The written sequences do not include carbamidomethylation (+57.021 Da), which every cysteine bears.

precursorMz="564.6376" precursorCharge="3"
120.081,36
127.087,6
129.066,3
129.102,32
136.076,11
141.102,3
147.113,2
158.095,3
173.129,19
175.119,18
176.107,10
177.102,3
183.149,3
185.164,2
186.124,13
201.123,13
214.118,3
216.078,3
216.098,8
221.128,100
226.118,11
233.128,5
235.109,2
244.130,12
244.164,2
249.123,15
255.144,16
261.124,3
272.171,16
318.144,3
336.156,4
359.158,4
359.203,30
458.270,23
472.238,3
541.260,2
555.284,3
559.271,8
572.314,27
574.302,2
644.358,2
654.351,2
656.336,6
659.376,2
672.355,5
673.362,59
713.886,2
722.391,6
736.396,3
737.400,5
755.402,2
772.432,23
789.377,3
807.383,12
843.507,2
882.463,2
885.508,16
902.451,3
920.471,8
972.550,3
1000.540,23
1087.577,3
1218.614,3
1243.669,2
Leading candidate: TFSLDKDLVTNVSPR, 0.99
Modifications: none | Protein match: Dihydropyrimidine dehydrogenase [NADP(+)] (DPMN_064055, A0A9D4CCY5) | Location: 575-589 | Organism: Dreissena polymorpha | Precursor neutral mass: 1690.891 Da
Ion assignments: 175.119 y1 +R | 272.171 y2 +P | 359.203 y3 +S | 458.270 y4 +V | 572.314 y5 +N | 673.362 y6 +T | 772.432 y7 +V | 885.508 y8 +L | 1000.540 y9 +D | 1243.669 y11 +DK | 722.391 y13^2 +SL | 249.123 b2 +TF | 336.156 b3 +S | 807.383 b7 | 920.471 b8 +L | 158.095 y1-NH3 | 255.144 y2-NH3 | 555.284 y5-NH3 | 656.336 y6-NH3 | 755.402 y7-NH3 | 713.886 y13-NH3^2 | 318.144 b3-H2O | 789.377 b7-H2O | 902.451 b8-H2O | 221.128 a2 | 173.129 internal-SL-CO | 186.124 internal-NV-CO | 201.123 internal-SL | 214.118 internal-NV | 216.098 internal-TN | 235.109 internal-FS | 244.130 internal-DK | 359.158 internal-DKD | 472.238 internal-LDKD | 120.081 Imm-F

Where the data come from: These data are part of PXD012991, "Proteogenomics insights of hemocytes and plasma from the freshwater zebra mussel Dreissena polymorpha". The sample derives from Dreissena polymorpha. Digestion was done with trypsin. Instrument = Q Exactive.